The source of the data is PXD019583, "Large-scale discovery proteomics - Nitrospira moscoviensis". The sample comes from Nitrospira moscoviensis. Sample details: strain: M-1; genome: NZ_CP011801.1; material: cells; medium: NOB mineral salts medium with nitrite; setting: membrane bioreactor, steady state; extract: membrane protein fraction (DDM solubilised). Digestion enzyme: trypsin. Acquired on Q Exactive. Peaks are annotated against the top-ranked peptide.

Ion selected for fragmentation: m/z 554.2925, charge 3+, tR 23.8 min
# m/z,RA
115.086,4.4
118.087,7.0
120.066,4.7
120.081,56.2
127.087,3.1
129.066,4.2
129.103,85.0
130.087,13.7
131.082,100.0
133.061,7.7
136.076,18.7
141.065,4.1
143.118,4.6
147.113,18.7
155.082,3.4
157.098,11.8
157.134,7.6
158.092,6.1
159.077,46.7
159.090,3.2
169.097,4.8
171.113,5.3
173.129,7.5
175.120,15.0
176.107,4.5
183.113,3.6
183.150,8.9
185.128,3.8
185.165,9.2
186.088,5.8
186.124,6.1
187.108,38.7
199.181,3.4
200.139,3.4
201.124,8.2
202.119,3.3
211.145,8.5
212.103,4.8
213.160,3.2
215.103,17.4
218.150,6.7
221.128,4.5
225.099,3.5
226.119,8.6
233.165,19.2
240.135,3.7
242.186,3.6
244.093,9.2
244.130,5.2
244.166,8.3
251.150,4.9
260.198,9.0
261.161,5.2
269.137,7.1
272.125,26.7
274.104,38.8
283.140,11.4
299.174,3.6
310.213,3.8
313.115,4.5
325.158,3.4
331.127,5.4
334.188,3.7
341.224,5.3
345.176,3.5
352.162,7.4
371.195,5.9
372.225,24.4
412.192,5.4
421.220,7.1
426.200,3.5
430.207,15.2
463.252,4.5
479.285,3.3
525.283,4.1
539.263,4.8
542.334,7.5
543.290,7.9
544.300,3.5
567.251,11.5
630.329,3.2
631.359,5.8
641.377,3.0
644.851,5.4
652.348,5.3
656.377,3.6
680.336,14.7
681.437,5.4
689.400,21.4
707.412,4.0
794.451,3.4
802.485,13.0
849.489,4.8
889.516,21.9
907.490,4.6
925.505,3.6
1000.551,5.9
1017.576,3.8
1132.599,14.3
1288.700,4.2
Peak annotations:
131.082  a2
129.103  y1-H2O
120.081  imm F
159.077  b2
274.104  b3
272.125  DVG internal
889.516  y8
689.400  y6
147.113  y1
430.207  FD[-18.0106]GK internal
1132.599  y10
130.087  y1-NH3
802.485  y7
283.140  D[-18.0106]GK internal
260.198  y2
542.334  y5
1000.551  y9-NH3
371.195  DVGV internal
331.127  DQS internal
644.851  y12 2+
313.115  DQS-H2O internal
1288.700  y12
141.065  b2-H2O
525.283  y15 3+
1017.576  y9
242.186  y2-H2O
Best match: SADVGVDQSLFD[-18.0106]GKLK - 85%
Molecular formula: C73H117N19O25
Share of listed intensity explained: 52%
Bonds covered: 12 of 15
Protein match: Putative Vitamin B12 transporter BtuB (NITMOv2_1830, A0A0K2GBC1)
Protein's organism: Nitrospira moscoviensis
Residues the ladder does not order: G5-V6, D12-K14